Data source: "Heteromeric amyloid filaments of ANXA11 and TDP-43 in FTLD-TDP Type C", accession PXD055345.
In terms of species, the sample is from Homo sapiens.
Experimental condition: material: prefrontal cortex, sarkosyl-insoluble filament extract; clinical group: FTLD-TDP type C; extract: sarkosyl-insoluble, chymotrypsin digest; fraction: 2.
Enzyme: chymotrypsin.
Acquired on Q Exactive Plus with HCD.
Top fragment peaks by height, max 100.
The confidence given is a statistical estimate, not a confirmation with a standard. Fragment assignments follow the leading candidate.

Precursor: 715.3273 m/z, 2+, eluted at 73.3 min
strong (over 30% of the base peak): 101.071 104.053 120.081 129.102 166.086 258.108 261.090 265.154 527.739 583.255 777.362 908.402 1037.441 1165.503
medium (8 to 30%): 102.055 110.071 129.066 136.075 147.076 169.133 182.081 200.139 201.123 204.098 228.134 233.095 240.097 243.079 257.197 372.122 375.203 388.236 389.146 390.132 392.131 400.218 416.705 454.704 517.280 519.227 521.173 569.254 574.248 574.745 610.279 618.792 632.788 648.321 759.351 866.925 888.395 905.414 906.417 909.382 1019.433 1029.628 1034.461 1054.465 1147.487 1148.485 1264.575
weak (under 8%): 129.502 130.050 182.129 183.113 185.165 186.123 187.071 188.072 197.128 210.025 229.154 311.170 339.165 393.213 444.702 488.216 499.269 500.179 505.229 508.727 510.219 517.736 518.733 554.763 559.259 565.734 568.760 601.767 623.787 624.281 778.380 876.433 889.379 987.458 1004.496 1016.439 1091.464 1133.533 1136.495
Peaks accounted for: y(1) +F at 166.086; y(2) +V at 265.154; y(3) +Q at 393.213; b(2) +KK at 257.197; b(3) +M at 388.236; b(4) +E at 517.280; b(5) +M at 648.321; b(6) +E at 777.362; b(7) +M at 908.402; b(7)^2+ at 454.704; b(8) +E at 1037.441; b(8)^2+ at 519.227; b(9) +Q at 1165.503; b(9)^2+ at 583.255; b(10) +V at 1264.575; b(10)^2+ at 632.788; y(3)-H2O at 375.203; y(4)-NH3 at 505.229; b(4)-H2O at 499.269; b(6)-H2O at 759.351; b(8)-H2O at 1019.433; b(8)-H2O^2+ at 510.219; b(9)-H2O at 1147.487; b(9)-NH3 at 1148.485; b(9)-H2O^2+ at 574.248; b(9)-NH3^2+ at 574.745; b(10)-H2O^2+ at 623.787; b(10)-NH3^2+ at 624.281; int QV-CO at 200.139; int QV at 228.134; int ME-CO at 233.095; int EQ-H2O at 240.097; int ME-H2O at 243.079; int EQ at 258.108; int ME at 261.090; int EME-H2O at 372.122; int MEQ at 389.146; int EME at 390.132; int MEM at 392.131; int MEQV at 488.216; int MEME at 521.173; imm(Q) at 101.071; imm(E) at 102.055; imm(M) at 104.053; imm(F) at 120.081
Proposed peptides: {"KKMEMEMEQVF": "99%"}
Modifications: none; Chemical formula: C61H100N14O19S3; Mass error: -3.6 ppm; Intensity explained: 68%; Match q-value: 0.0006; Protein: Septin-7 (SEPTIN7, Q16181); Residues: 351-361; Specificity: one end was not made by the enzyme; Order not fixed by the main ion series: none